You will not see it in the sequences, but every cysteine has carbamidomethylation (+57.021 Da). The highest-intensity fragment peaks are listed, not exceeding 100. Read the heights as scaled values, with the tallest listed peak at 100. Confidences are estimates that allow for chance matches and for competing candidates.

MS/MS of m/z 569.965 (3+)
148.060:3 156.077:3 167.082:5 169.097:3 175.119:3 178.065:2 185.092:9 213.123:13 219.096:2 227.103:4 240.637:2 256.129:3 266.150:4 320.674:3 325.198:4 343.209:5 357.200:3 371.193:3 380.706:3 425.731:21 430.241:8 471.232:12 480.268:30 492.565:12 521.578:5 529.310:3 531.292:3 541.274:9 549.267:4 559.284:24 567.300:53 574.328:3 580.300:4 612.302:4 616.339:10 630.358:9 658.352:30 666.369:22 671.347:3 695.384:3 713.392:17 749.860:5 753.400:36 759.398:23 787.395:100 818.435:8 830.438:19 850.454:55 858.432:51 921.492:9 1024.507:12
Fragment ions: 156.077 is y1, 480.268 is y4, 240.637 is y4²⁺, 567.300 is y5, 666.369 is y6, 753.400 is y7, 850.454 is y8, 425.731 is y8²⁺, 921.492 is y9, 559.284 is b5, 658.352 is b6, 787.395 is b7, 858.432 is b8, 541.274 is b5-H2O, 320.674 is b6-H2O²⁺, 1024.507 is b10-H2O, 531.292 is a5, 630.358 is a6, 759.398 is a7, 830.438 is a8, 167.082 is internal PS-H2O, 169.097 is internal AP, 185.092 is internal PS, 256.129 is internal APS, 325.198 is internal PAR, 371.193 is internal PSVS
Interpretation: REVSSVEAPSVSPARH (almost certain, 99%)
PTMs: none
Chemical formula: C71H118N24O25
Matched intensity: 79%
Cleavages seen: 9 of 15
Protein's organism: Mus musculus
Precursor neutral mass: 1706.873 Da
Residues the ladder does not order: R1-S5, P13-R15

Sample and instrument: Enzyme field: none; sample not digested. Instrument | Q Exactive.